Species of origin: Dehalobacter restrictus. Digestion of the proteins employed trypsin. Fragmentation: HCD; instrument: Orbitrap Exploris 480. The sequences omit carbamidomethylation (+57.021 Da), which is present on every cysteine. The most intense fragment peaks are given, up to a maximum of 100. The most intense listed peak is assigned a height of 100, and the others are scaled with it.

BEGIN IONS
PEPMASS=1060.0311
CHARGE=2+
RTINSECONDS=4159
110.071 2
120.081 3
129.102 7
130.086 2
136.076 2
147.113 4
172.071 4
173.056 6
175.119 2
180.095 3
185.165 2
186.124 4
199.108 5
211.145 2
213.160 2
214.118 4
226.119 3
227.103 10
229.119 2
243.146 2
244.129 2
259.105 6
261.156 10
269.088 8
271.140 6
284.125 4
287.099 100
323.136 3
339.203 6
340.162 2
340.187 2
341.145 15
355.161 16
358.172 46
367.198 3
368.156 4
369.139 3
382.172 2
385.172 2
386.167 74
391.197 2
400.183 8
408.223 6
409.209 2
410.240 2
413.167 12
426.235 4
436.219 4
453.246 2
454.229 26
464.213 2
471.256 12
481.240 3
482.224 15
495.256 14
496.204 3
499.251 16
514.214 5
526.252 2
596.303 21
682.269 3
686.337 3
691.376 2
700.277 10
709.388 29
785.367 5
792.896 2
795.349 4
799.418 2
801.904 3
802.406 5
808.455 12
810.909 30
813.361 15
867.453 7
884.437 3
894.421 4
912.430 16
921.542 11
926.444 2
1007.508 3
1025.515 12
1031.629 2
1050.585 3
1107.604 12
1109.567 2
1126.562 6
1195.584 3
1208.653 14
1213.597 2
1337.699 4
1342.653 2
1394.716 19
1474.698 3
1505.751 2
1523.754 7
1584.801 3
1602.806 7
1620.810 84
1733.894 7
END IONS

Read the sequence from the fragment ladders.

The precursor at m/z 1060.0311 with charge 2+ has a neutral mass of 2118.048 Da.

The y ladder begins at 19.018 (water plus a proton) and is read from the C-terminus:
y1 147.113: +128.095 = K
y2 261.156: +114.043 = N
y3 408.223: +147.067 = F
y4 495.256: +87.033 = S
y6 709.388: +214.132 = tentatively L/I + T, order unknown
y7 808.455: +99.067 = V
y8 921.542: +113.087 = L/I
y9 1050.585: +129.043 = E
y10 1107.604: +57.019 = G
y11 1208.653: +101.049 = T
y12 1337.699: +129.046 = E
y13 1394.716: +57.017 = G
y15 1620.810: +226.094 = tentatively E + P, order unknown
y16 1733.894: +113.084 = L/I
Whole peptide (MH+) minus the last y ion: 385.16 = unidentified residues

From a start of one proton (1.007), the b ions read from the N-terminal end:
b2 173.056: +172.049 = tentatively D + G, order unknown
b3 287.099: +114.043 = N
b4 386.167: +99.068 = V
b5 499.251: +113.084 = L/I
b6 596.303: +97.052 = P
b? 1523.754: +927.451 = unidentified residues

Between the cleavages of b 596.303 and y 1394.716, by the precursor mass: 129.04 = E
Between the cleavages of b 1523.754 and y 709.388, by the precursor mass: 113.08 = L/I
Between the cleavages of b 1523.754 and y 495.256, by the precursor mass: 101.05 = T

These singly charged ions give only part of the sequence: [172.049]NVLPEGETGELVLTSFNK. Each L may be isoleucine.

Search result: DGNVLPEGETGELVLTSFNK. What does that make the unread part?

The gap of 172.049 is DG, calculated 172.048.
Peptide mass: 2118.048 Da (calculated).

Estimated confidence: very high, 99%
Assignments:
  147.11 y1
  261.16 y2
  408.22 y3
  495.26 y4
  709.39 y6
  808.46 y7
  921.54 y8
  1050.59 y9
  1107.60 y10
  1208.65 y11
  1337.70 y12
  1394.72 y13
  1620.81 y15
  810.91 y15(2+)
  1733.89 y16
  867.45 y16(2+)
  173.06 b2
  287.10 b3
  386.17 b4
  499.25 b5
  596.30 b6
  1523.75 b15
  129.10 y1-18
  130.09 y1-17
  243.15 y2-18
  244.13 y2-17
  391.20 y3-17
  691.38 y6-18
  1602.81 y15-18
  801.90 y15-18(2+)
  269.09 b3-18
  368.16 b4-18
  369.14 b4-17
  481.24 b5-18
  482.22 b5-17
  1505.75 b15-18
  259.11 a3
  358.17 a4
  471.26 a5
  172.07 int(GN)
  185.17 int(VL-28)
  186.12 int(NV-28)
  199.11 int(PE-28)
  211.15 int(LP)
  213.16 int(VL)
  214.12 int(NV)
  227.10 int(PE)
  271.14 int(GNV)
  284.13 int(PEG)
  340.19 int(LPE)
  413.17 int(PEGE)
  514.21 int(PEGET)
  120.08 imm(F)
  802.41 y15-18(2+) isotope